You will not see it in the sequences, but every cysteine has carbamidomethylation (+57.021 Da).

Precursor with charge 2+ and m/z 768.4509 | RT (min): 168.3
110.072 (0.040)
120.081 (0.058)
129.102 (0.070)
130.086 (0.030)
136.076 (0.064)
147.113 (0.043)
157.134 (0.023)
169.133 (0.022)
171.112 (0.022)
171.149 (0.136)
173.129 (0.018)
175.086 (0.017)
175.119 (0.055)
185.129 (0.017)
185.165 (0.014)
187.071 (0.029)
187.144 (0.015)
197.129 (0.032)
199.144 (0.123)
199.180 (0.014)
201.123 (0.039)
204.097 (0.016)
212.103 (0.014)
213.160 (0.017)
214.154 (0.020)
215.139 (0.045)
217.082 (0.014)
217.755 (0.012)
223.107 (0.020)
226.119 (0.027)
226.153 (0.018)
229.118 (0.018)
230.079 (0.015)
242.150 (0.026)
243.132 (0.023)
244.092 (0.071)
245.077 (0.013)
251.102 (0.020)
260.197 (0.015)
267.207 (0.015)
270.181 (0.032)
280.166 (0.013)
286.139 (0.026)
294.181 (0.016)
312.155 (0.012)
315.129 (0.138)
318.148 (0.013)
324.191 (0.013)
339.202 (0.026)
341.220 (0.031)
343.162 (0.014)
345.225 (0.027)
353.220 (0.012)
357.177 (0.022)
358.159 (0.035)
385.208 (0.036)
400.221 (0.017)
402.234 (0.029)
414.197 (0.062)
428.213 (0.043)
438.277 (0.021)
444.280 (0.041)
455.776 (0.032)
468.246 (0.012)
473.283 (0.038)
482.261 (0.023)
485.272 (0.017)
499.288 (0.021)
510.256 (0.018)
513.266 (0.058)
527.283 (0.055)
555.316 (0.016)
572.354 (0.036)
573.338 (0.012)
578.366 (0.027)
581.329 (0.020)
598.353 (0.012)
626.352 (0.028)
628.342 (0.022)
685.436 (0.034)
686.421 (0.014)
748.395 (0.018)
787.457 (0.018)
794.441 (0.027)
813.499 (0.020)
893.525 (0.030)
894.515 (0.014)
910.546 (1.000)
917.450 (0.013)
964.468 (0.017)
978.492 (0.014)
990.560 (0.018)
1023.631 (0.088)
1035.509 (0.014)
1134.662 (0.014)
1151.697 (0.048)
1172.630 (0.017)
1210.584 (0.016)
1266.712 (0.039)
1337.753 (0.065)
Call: VVADQIPQLVQGLR
Posterior probability: 99%
PTMs: none
Molecular formula: C68H118N20O20
Calculated monoisotopic mass: 1534.8831 Da
Bonds covered: 11 of 13
Species: Danio rerio
Measured neutral mass: 1534.887 Da
Peaks accounted for: 175.12: y1 +R | 345.23: y3 +GL | 473.28: y4 +Q | 572.35: y5 +V | 685.44: y6 +L | 813.50: y7 +Q | 910.55: y8 +P | 455.78: y8(2+) | 1023.63: y9 +I | 1151.70: y10 +Q | 1266.71: y11 +D | 1337.75: y12 +A | 199.14: b2 +VV | 270.18: b3 +A | 385.21: b4 +D | 513.27: b5 +Q | 626.35: b6 +I | 893.53: y8-NH3 | 1134.66: y10-NH3 | 171.15: a2 | 485.27: a5 | 598.35: a6 | 171.11: internal VA | 185.17: internal LV-CO | 187.07: internal AD | 213.16: internal LV | 214.15: internal QI-CO | 226.12: internal PQ | 242.15: internal QI | 244.09: internal DQ | 286.14: internal VAD | 315.13: internal ADQ | 339.20: internal QIP | 341.22: internal QLV | 357.18: internal DQI | 414.20: internal VADQ | 428.21: internal ADQI

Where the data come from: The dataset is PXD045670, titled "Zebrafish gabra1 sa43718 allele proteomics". Species: Danio rerio. Proteomics of whole brain homogenates from zebrafish larvae carrying the gabra1 sa43718 nonsense allele compared with wildtype siblings. Pools of nine brains per genotype with two biological replicates were analysed to find proteins with abnormal expression after loss of gabra1 function. Conditions of this sample: material: whole brain homogenate. Digestion enzyme: trypsin. Instrument used: Q Exactive.